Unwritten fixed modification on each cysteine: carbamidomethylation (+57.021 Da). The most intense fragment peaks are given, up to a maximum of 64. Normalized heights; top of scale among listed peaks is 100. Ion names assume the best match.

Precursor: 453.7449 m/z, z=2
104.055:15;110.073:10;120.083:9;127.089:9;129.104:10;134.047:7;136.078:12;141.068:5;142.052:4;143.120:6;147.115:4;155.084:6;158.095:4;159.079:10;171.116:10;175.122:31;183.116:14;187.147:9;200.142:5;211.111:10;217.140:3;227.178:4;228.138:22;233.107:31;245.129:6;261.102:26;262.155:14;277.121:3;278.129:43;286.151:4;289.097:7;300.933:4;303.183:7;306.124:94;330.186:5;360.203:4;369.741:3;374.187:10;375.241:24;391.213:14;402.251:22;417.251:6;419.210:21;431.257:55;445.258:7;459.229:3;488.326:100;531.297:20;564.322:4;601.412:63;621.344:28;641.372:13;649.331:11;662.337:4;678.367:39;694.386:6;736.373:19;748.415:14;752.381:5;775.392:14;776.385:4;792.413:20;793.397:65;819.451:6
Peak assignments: y1 +R = 175.122 | y3 +IE = 417.251 | y4 +F = 564.322 | y5 +G = 621.344 | y6 +D = 736.373 | y7 +G = 793.397 | b2 +IG = 171.116 | y1-NH3 = 158.095 | y2-H2O = 286.151 | a2 = 143.120 | immonium F = 120.083
Possible peptides:
* IGDGFIER (99%)
PTMs: none | Theoretical neutral mass: 905.4607 Da | Error: +16.1 ppm | Bonds covered: 6 of 7 | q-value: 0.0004 | Order not shown by the fragments: I6-E7

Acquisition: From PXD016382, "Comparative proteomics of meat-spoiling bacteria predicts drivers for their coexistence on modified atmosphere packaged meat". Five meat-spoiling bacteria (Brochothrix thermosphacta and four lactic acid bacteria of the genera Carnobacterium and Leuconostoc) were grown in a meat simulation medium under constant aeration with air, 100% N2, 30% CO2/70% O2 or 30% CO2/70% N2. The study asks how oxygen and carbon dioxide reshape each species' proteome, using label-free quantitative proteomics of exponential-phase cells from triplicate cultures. Digestion protease: trypsin. Recorded with HCD fragmentation (instrument: Q Exactive HF-X).